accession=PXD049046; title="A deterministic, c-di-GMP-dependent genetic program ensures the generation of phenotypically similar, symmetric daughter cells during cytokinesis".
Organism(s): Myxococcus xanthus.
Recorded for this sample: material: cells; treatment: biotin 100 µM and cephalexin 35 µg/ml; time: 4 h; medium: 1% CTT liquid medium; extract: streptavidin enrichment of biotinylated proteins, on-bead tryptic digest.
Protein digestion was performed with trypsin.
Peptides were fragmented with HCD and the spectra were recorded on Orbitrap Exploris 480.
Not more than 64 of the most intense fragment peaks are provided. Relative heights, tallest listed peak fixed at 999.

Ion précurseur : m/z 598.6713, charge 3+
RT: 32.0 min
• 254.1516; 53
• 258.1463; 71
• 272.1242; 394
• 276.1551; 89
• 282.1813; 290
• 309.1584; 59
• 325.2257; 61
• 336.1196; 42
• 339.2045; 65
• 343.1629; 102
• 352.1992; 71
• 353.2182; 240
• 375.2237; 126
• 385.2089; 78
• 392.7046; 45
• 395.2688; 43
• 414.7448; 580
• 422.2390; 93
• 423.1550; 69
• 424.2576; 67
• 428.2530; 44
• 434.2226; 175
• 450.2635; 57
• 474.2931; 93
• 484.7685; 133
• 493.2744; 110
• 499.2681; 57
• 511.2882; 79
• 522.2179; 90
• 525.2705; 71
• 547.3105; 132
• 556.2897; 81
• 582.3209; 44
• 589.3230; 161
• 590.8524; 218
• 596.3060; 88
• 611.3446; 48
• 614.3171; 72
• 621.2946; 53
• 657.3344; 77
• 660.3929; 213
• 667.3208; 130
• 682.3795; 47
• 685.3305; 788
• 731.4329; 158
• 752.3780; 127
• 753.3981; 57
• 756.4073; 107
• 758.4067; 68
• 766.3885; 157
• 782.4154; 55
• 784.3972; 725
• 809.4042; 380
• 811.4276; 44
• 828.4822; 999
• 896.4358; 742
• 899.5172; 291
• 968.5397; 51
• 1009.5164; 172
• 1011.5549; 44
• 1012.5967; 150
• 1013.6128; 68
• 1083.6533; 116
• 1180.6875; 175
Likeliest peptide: GDVIASAPALAPALLSEAK (confident, 98%)
Elemental formula: C80H136N20O26
Calculated monoisotopic mass: 1792.9935 Da
Share of listed intensity explained: 45%
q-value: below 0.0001
Precursor neutral mass: 1792.992 Da
Order not fixed by the main ion series: G1-V3, A5-A7, S16-K19
Ion assignments: b3+ = 272.1242, int. PAL = 282.1813, int. APAL = 353.2182, b4+ = 385.2089, int. PALL = 395.2688, y8++ = 414.7448, y4+ = 434.2226, y9++ = 450.2635, b6-H2O+ = 525.2705, y5+ = 547.3105, y12++ = 590.8524, b7-H2O+ = 596.3060, int. PALLSE = 611.3446, b7+ = 614.3171, y6+ = 660.3929, y7+ = 731.4329, b9+ = 782.4154, y8+ = 828.4822, y9+ = 899.5172, y10+ = 1012.5967, y11+ = 1083.6533, y12+ = 1180.6875
Likely interfering peptide: HTIFGEVLSGYDVVEK/3 at m/z 598.31, with y2+ = 276.1551, b3+ = 352.1992, y3+ = 375.2237, y4+ = 474.2931, b4+ = 499.2681, b5+ = 556.2897, y5+ = 589.3230, b6+ = 685.3305, y6+ = 752.3780, b7+ = 784.3972, y7+ = 809.4042, y8+ = 896.4358, y9+ = 1009.5164